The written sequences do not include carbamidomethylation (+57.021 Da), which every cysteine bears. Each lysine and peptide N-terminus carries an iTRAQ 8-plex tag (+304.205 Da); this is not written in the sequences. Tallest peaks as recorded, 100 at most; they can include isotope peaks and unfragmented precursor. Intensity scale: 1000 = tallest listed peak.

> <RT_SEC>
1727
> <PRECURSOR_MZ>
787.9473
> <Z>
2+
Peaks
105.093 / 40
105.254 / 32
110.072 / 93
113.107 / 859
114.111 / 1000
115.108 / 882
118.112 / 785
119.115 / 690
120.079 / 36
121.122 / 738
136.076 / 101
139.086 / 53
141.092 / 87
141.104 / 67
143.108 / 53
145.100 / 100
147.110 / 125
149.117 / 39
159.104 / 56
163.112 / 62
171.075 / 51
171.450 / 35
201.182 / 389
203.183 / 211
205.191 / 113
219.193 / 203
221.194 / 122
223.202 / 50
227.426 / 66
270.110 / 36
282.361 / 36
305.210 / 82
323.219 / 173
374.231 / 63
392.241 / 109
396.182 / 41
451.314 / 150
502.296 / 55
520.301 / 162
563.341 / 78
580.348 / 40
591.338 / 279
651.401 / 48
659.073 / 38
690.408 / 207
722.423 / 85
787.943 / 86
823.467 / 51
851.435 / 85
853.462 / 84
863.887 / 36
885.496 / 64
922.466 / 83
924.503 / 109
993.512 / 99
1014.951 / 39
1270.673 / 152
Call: SQAVYAAEK
Estimated probability: 0.99
Competing matches: none
Calculated mass: 1573.8925 Da
Mass error: -7.9 ppm
Backbone bonds with an ion: 8 of 8
Protein: Cysteine and glycine-rich protein 1 (CSRP1, A0A8C2R4C2)
Species: Capra hircus
Observed mass: 1573.880 Da
Specificity: one end was not made by the enzyme
Residues the ladder does not order: none
Peak identities: 114.111: tag reporter, 115.108: tag reporter, 113.107: tag reporter, 118.112: tag reporter, 121.122: tag reporter, 119.115: tag reporter, 591.338: b3, 690.408: b4, 520.301: b2, 451.314: y1, 392.241: b1, 924.503: b6, 136.076: Imm-Y, 722.423: y4, 853.462: b5, 305.210: tag ion, 563.341: a3, 885.496: y5, 502.296: b2-H2O, 651.401: y3, 580.348: y2

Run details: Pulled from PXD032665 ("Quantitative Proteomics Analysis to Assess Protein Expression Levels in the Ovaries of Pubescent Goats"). The sample is from Capra hircus. Sample details: strain: Anhui white goat; material: ovary; itraq mix: prepubertal and pubertal ovaries. The digestion used trypsin. MS used: Q Exactive HF.